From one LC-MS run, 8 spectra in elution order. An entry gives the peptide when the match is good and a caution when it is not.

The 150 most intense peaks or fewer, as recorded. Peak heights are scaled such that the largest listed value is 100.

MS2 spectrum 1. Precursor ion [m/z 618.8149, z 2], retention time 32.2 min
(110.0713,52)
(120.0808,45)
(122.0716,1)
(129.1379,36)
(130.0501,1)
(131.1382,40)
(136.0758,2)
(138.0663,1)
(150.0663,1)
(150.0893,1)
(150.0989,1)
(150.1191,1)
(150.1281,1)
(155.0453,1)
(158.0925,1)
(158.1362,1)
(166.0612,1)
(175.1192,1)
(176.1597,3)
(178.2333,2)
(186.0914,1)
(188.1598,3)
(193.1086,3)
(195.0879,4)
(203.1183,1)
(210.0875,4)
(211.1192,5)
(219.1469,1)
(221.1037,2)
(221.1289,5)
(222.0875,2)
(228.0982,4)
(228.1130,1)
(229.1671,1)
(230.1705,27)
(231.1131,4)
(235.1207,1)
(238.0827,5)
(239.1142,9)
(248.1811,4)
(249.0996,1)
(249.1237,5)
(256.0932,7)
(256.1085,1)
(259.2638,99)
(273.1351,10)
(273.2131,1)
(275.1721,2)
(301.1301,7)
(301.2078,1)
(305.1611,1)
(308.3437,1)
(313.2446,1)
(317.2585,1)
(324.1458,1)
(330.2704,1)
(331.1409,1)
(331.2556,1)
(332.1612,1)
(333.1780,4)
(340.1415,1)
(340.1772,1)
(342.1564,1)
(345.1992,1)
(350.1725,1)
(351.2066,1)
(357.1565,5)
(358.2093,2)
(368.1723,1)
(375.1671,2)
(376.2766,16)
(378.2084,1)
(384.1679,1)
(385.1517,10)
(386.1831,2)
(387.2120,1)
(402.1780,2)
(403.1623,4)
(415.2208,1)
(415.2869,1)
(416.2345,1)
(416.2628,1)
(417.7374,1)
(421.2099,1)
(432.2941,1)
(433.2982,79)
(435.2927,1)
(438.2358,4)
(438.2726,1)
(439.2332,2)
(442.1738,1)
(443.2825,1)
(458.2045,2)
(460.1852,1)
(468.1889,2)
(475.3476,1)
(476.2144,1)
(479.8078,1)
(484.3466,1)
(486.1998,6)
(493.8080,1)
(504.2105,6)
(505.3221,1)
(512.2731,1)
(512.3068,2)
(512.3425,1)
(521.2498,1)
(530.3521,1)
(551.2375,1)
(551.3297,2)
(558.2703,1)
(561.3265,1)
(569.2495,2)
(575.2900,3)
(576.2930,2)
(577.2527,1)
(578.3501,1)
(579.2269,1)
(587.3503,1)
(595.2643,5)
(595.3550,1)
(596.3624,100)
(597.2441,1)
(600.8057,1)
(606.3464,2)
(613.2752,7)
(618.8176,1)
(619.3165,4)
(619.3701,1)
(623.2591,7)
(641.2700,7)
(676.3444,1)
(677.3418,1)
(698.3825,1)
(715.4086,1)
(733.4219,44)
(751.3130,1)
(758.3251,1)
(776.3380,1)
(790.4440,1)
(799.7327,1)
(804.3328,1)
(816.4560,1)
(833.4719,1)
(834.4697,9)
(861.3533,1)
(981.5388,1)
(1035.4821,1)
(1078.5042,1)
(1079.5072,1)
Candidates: no confident match
Measured neutral mass: 1235.615 Da

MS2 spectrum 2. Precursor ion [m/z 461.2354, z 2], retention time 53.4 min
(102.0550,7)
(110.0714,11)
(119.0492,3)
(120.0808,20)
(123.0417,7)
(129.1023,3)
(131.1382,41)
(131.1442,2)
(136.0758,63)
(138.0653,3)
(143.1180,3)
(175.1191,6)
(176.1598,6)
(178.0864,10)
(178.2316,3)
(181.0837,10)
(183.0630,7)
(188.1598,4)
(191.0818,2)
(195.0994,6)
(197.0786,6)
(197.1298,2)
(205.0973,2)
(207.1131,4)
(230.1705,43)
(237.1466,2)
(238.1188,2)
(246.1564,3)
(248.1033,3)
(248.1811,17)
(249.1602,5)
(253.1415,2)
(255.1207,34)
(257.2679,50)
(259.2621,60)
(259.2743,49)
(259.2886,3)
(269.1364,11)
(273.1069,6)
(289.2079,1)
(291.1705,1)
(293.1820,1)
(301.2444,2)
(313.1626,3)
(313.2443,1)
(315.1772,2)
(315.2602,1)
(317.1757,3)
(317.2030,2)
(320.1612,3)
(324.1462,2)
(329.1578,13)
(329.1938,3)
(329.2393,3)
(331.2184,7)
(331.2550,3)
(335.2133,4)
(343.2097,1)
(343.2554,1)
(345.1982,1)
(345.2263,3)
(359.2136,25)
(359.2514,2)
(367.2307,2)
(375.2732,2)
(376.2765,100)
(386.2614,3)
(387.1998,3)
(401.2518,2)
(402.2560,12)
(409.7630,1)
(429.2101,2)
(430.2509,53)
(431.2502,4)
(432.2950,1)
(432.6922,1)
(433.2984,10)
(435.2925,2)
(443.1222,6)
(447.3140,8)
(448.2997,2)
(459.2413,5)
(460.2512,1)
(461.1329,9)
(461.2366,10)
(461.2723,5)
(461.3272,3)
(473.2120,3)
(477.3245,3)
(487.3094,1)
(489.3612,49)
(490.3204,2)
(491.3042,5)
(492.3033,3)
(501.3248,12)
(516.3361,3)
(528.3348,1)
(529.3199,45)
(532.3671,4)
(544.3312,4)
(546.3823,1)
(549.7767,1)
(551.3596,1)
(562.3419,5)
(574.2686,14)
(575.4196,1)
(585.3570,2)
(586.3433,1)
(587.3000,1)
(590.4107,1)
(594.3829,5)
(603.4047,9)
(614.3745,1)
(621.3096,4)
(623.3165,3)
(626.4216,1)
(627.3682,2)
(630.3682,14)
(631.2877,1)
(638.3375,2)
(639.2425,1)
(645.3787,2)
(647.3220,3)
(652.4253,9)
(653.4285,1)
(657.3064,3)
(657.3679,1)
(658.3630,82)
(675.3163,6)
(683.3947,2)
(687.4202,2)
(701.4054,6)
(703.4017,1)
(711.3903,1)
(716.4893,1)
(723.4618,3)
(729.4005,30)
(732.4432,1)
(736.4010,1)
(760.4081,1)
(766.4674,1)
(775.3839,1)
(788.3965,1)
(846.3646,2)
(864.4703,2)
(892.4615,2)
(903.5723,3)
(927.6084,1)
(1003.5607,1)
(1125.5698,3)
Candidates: no reliable match
Measured neutral mass: 920.456 Da
Several fragments fit a peptide of similar m/z: [+229.1629]-EAVEAYIK[+229.1629], 3+, precursor 460.94. Ions: 376.2765 (y1), 430.2509 (b2), 489.3612 (y2), 529.3199 (b3), 652.4253 (y3), 658.3630 (b4), 723.4618 (y4), 729.4005 (b5), 892.4615 (b6)

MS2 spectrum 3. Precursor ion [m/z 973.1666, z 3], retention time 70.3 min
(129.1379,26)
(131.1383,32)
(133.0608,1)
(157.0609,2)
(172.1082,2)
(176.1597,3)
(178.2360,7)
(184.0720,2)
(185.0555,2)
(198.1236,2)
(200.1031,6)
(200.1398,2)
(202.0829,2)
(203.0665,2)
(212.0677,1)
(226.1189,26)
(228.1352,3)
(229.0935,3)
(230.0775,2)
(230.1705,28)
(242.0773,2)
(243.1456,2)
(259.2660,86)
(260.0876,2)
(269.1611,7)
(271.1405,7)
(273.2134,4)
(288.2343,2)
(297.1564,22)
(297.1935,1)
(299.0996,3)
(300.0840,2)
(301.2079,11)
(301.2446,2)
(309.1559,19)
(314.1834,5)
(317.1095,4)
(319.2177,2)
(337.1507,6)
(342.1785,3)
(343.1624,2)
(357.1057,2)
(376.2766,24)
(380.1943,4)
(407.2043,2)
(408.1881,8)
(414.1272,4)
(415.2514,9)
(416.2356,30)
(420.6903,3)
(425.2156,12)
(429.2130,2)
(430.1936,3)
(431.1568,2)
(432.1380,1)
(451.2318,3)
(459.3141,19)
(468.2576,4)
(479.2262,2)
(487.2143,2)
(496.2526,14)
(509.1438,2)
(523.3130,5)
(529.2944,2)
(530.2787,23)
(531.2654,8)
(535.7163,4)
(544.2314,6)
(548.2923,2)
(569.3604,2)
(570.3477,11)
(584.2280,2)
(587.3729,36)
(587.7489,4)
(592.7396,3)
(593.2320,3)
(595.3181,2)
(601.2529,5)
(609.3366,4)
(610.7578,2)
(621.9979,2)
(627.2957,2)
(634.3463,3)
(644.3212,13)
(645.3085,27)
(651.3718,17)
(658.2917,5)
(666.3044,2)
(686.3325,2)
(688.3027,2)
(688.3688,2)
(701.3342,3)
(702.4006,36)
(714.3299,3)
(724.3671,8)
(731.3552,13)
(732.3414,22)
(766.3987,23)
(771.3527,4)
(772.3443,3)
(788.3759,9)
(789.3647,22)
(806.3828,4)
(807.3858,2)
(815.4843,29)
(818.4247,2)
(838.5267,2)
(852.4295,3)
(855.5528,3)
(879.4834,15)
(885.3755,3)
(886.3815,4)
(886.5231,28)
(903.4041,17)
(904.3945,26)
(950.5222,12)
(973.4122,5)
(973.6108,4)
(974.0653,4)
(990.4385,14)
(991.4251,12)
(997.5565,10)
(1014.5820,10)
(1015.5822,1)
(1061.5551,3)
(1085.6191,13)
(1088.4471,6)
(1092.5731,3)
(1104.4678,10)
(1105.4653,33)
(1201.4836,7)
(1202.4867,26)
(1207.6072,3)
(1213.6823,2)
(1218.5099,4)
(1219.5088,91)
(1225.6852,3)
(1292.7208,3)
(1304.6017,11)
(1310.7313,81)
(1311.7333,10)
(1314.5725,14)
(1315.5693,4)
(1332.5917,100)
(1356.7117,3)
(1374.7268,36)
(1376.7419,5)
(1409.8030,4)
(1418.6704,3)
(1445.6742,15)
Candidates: no peptide assigned
Measured neutral mass: 2916.478 Da

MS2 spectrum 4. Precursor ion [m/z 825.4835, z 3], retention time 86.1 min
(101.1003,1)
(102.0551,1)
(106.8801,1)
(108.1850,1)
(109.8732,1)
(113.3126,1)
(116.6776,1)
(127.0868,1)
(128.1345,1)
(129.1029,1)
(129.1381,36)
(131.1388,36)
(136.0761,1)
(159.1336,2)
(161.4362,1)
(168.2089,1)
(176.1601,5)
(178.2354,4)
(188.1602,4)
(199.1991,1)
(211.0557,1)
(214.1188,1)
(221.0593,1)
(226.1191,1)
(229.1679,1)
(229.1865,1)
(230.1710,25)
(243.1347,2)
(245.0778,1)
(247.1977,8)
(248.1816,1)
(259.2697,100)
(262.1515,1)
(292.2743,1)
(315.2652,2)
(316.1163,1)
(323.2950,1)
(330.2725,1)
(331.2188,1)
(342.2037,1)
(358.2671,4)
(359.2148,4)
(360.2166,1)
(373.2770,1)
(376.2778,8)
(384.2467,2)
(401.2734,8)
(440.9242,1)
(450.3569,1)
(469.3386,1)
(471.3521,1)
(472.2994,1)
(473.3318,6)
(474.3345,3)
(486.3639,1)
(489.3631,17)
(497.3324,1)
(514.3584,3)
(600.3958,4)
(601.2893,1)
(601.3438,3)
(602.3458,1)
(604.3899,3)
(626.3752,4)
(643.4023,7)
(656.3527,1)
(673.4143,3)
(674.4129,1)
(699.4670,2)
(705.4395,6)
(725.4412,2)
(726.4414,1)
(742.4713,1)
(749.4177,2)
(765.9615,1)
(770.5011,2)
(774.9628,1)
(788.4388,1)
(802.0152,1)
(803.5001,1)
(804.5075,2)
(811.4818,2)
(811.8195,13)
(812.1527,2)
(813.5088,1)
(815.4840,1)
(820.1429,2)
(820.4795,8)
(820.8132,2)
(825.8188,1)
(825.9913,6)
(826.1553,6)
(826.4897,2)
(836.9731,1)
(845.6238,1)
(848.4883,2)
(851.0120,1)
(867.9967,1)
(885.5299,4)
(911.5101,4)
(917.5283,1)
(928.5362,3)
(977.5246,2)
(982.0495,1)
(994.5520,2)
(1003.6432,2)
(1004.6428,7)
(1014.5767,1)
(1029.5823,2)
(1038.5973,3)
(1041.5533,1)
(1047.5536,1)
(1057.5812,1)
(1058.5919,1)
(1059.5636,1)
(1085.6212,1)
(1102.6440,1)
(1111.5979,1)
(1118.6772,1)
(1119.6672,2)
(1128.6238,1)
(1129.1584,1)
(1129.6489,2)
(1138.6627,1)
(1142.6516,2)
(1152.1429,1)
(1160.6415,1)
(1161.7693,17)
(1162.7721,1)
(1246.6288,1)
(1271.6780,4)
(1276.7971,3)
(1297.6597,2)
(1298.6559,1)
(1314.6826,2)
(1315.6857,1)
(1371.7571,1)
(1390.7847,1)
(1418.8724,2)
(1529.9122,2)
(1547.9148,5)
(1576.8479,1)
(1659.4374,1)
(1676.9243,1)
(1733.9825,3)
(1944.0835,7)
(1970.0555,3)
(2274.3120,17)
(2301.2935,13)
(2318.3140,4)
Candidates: not identified
Measured neutral mass: 2473.429 Da

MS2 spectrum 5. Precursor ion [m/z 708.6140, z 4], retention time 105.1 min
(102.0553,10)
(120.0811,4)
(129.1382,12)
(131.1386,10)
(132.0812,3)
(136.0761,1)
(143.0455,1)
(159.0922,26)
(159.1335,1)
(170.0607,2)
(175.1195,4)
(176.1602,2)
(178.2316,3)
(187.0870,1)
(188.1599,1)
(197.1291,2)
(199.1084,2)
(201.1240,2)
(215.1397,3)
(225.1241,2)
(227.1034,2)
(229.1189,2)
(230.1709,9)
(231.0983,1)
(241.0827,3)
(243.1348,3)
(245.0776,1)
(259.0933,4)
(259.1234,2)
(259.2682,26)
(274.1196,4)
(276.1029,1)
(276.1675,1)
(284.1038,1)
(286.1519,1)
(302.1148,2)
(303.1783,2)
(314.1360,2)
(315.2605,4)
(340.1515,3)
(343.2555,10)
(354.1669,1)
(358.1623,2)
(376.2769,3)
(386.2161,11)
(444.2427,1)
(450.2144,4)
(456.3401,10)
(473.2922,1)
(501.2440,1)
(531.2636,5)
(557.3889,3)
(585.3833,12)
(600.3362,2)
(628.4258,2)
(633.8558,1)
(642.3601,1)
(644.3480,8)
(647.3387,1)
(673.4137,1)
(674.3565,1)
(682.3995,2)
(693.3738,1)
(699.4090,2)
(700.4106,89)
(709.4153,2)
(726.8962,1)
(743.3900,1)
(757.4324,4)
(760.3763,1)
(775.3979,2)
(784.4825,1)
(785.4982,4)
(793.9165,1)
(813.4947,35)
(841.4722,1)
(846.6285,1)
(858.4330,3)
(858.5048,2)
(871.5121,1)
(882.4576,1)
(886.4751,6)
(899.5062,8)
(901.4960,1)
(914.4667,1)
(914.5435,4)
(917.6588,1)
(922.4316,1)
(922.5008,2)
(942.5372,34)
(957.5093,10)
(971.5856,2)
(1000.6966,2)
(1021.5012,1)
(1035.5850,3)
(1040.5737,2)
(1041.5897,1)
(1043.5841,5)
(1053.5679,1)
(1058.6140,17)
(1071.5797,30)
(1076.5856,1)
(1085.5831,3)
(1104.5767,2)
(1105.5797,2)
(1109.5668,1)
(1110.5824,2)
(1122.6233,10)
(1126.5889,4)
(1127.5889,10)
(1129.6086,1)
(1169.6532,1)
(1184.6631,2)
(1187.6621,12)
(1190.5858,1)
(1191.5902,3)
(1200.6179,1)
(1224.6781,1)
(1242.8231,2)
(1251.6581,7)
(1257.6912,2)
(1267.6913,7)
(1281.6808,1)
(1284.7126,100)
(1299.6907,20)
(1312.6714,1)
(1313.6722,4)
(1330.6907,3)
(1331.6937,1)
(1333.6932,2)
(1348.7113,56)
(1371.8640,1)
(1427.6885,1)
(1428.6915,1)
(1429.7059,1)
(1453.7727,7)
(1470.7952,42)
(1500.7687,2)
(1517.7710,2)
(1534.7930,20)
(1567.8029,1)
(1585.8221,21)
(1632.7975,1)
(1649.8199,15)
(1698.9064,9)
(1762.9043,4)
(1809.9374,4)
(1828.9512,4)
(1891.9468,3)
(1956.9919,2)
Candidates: no confident match
Measured neutral mass: 2830.427 Da

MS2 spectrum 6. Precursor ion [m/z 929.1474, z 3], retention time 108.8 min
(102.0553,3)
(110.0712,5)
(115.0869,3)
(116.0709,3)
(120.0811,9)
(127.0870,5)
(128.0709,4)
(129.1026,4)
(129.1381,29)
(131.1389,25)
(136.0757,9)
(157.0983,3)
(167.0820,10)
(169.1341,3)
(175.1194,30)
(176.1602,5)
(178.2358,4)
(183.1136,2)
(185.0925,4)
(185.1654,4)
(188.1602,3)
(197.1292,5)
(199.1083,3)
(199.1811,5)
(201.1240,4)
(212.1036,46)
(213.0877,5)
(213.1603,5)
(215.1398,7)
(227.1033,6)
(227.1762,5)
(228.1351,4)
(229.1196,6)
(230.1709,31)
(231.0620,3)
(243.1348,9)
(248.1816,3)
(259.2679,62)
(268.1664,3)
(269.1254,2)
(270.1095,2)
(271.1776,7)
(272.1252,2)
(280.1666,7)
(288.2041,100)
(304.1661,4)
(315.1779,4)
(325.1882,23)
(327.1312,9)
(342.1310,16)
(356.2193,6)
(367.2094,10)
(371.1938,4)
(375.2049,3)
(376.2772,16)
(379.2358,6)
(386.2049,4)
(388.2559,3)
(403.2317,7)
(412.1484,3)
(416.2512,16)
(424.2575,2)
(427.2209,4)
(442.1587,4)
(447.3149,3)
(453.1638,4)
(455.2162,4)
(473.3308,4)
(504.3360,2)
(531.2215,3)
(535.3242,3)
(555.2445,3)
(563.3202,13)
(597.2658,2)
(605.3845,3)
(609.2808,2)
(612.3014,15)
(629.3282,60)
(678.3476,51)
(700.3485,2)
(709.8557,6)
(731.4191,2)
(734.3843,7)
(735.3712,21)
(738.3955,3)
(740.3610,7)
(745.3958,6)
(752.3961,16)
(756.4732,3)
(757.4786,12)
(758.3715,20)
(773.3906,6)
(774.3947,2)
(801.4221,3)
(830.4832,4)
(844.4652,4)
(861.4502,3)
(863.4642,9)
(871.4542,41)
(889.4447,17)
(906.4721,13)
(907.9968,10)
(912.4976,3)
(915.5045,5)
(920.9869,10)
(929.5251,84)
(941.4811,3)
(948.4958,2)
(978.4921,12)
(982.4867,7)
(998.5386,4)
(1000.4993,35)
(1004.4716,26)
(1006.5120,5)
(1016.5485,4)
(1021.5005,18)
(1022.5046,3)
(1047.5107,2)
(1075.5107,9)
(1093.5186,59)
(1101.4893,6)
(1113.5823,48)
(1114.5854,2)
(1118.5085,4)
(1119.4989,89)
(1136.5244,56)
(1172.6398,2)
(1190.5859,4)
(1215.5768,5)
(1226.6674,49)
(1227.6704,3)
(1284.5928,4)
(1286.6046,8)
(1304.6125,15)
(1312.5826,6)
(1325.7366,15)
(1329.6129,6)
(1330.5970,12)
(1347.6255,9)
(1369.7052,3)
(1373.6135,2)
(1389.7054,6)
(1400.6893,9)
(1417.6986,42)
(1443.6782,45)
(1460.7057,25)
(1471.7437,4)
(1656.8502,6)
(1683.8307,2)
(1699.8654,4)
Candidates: no reliable match
Measured neutral mass: 2784.420 Da

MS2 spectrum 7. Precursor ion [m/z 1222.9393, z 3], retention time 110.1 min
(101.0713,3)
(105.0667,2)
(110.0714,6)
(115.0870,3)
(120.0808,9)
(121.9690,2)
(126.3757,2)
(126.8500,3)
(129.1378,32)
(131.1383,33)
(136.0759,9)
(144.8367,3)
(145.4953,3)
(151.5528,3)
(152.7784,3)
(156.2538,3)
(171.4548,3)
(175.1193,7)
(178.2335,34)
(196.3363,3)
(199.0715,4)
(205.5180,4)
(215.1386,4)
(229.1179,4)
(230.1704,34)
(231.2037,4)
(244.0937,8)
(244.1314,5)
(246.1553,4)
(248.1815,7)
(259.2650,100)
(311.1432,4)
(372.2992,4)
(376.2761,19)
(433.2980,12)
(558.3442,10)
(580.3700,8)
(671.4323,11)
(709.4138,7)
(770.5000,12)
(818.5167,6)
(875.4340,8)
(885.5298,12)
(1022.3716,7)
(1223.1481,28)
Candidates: unknown
Measured neutral mass: 3665.796 Da

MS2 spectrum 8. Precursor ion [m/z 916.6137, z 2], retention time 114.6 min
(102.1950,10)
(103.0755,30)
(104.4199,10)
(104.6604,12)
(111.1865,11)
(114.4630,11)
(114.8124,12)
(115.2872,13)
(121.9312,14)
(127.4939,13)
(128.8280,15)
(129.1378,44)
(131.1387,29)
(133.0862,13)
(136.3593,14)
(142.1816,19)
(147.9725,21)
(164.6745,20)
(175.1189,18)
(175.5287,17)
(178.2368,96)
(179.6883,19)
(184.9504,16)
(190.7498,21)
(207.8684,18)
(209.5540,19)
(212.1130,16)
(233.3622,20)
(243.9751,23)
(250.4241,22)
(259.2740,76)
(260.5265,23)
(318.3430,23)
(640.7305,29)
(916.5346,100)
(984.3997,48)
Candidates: no confident match
Measured neutral mass: 1831.213 Da

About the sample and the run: Sample origin: Bacillus subtilis PY79. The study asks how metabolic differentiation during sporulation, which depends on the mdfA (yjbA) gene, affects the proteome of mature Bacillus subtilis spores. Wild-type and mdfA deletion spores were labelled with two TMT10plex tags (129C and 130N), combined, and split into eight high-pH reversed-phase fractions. The digestion used trypsin. The mass spectrometer was Orbitrap Fusion.